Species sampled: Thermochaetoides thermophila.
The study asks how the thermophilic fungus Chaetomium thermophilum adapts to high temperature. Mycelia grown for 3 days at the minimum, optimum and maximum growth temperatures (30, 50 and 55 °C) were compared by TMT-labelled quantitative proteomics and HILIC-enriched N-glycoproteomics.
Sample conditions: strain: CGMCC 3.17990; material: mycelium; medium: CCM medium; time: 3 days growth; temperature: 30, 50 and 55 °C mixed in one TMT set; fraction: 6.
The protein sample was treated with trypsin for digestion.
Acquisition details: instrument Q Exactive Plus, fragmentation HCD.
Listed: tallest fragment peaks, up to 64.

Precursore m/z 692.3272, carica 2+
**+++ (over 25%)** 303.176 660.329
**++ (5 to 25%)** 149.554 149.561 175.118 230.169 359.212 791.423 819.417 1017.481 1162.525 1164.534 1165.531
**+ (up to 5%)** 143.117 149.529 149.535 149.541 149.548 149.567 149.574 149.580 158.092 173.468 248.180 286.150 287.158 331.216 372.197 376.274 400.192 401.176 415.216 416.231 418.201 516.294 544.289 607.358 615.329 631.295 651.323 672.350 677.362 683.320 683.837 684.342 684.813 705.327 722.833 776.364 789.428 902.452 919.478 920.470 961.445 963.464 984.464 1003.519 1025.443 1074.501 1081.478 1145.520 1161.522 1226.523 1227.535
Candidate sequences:
#1 [TMT6plex]-EGQAGFM[Oxidation]N[Deamidated]GAR [0.99]
Monoisotopic mass: 1382.6452 Da | Error: -3.8 ppm | Observed mass: 1382.640 Da
Peak assignments: 175.118 = y1; 303.176 = y3; 418.201 = y4; 1025.443 = y10; 359.212 = b1; 416.231 = b2; 544.289 = b3; 615.329 = b4; 672.350 = b5; 819.417 = b6; 1081.478 = b8; 158.092 = y1-NH3; 286.150 = y3-NH3; 400.192 = y4-H2O; 401.176 = y4-NH3; 705.327 = y7-CH4SO; 776.364 = y8-CH4SO; 961.445 = y10-CH4SO; 902.452 = b7-CH4SO; 1017.481 = b8-CH4SO; 1074.501 = b9-CH4SO; 331.216 = a1; 516.294 = a3; 791.423 = a6; 660.329 = p-CH4SO++; 683.320 = p-H2O++; 230.169 = cleaved tag